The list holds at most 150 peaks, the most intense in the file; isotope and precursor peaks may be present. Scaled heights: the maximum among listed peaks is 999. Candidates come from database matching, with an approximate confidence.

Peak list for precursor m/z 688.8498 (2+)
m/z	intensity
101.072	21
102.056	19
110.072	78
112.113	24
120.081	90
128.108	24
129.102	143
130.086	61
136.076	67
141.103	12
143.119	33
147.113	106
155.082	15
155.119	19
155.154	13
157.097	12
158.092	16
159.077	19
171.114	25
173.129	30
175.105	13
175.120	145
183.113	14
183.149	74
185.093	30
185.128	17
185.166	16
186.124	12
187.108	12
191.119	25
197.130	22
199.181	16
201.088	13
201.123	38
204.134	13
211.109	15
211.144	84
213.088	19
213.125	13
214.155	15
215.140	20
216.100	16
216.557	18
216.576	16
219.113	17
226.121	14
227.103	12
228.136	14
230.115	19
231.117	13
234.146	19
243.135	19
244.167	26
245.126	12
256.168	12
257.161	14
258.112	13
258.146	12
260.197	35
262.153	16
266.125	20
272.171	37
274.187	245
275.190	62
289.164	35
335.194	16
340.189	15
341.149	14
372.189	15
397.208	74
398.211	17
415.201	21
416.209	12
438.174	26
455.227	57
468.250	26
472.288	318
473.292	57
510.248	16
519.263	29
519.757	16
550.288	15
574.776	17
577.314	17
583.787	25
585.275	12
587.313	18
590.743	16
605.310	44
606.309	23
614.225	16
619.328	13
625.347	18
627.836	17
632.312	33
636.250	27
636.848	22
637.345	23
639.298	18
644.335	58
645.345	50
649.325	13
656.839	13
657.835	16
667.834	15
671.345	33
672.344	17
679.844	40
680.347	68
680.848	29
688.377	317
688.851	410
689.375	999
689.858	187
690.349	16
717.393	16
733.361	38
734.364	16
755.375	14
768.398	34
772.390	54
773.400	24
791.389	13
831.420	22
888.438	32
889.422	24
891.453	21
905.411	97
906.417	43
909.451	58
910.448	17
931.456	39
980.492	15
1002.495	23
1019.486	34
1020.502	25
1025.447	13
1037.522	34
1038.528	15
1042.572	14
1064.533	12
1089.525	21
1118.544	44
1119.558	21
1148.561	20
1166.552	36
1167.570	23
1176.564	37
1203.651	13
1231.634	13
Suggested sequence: EQLPHGAGVSEPR
Est. probability: 98%
Modifications: none
Calculated monoisotopic mass: 1375.6844 Da
Error: +0.5 ppm
Matched intensity: 22%
Cleavages seen: 7 of 12
Source protein: Uncharacterized protein (G830015F12Rik, Q3UME3)
Location: 41-53
Neutral mass: 1375.685 Da
Order not shown by the fragments: E1-Q2, L3-P4, G6-A7, V9-E11
Peak identities:
  101.072 Imm-Q
  102.056 a1
  110.072 Imm-H
  158.092 y1-17
  175.120 y1
  228.136 internal AGV
  230.115 a2
  258.112 b2
  266.125 internal HGA
  272.171 y2
  455.227 y9^2
  468.250 b4
  519.263 internal PHGAGV
  587.313 y5
  605.310 b5
  606.309 b5 isotope
  644.335 y6
  679.844 prec-18^2
  680.347 prec-17^2
  680.848 prec-17^2 isotope
  688.851 prec^2
  733.361 b7
  734.364 b7 isotope
  755.375 y8-17
  772.390 y8
  773.400 y8 isotope
  891.453 y9-18
  909.451 y9
  910.448 y9 isotope

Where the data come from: Sampled organism(s): Mus musculus. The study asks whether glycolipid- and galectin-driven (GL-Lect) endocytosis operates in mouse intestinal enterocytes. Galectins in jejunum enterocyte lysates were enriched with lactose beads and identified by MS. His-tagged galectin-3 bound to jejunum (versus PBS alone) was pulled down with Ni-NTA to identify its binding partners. Experimental condition: strain: C57BL/6; material: jejunum enterocytes. Digested with trypsin. Precursors were fragmented using HCD.